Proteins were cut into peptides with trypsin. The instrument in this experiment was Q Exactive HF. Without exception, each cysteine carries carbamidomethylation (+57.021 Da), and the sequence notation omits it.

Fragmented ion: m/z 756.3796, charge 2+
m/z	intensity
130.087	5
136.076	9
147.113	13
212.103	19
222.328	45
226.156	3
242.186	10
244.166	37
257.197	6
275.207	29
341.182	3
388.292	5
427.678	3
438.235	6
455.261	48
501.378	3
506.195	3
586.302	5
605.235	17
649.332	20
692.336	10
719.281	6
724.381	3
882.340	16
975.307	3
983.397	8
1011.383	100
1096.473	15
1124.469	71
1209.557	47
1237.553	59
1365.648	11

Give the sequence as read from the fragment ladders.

Precursor neutral mass is 1510.745 Da (m/z 756.3796, charge state 2+).

Reading from the C-terminal end, the y series starts at water plus a proton (19.018):
y1 147.113: +128.095 = K
y2 275.207: +128.094 = K
y3 388.292: +113.085 = L/I
y4 501.378: +113.086 = L/I
Intact peptide (MH+) less the final y ion: 1010.37 = unidentified residues

b-ion ladder, read starting at the N-terminus, from a single proton (1.007):
b(n) 605.235: +604.228 = unidentified residues
b(n) 719.281: +114.046 = perhaps N, or G + G
b(n) 882.340: +163.059 = Y
b(n) 1011.383: +129.043 = E
b(n) 1124.469: +113.086 = L/I
b(n) 1237.553: +113.084 = L/I
b(n) 1365.648: +128.095 = K
Last b ion to MH+ minus water: 128.09 = K

These singly charged ions give only part of the sequence: [604.228][114.046]YELLKK. Each L may be isoleucine.

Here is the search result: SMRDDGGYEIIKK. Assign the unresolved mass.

604.228: SMRDD, 604.228 by calculation
114.046: GG, 114.043 by calculation
Calculated mass 1510.745 Da; observed 1510.745 Da.

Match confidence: 0.99
Matched peaks:
* 147.113 = y1
* 275.207 = y2
* 388.292 = y3
* 501.378 = y4
* 605.235 = b5
* 719.281 = b7
* 882.340 = b8
* 1011.383 = b9
* 506.195 = b9 2+
* 1124.469 = b10
* 1237.553 = b11
* 1365.648 = b12
* 130.087 = y1-NH3
* 257.197 = y2-H2O
* 1096.473 = a10
* 1209.557 = a11
* 242.186 = int IK
* 136.076 = imm. Y